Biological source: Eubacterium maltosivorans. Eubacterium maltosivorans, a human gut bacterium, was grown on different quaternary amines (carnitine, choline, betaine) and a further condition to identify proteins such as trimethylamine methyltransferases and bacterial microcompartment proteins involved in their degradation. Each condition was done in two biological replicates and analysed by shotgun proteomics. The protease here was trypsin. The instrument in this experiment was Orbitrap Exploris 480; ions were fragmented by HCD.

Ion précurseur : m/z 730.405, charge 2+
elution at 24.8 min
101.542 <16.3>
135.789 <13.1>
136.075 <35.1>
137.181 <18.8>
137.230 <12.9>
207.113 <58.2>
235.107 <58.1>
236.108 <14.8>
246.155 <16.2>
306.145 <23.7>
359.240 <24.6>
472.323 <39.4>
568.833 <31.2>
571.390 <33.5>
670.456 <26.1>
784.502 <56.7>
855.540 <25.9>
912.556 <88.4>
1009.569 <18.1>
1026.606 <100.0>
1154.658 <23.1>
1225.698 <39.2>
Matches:
1. AYAQNGANVVLLAR 99%
Elemental formula: C64H106N20O19
Explained intensity: 86%
Bonds covered: 11 of 13
Peak annotations: 1026.61 (y10); 912.56 (y9); 207.11 (a2); 235.11 (b2); 784.50 (y7); 472.32 (y4); 1225.70 (y12); 136.08 (imm(Y)); 571.39 (y5); 670.46 (y6); 855.54 (y8); 359.24 (y3); 306.15 (b3); 1154.66 (y11); 1009.57 (y10-NH3); 246.16 (y2)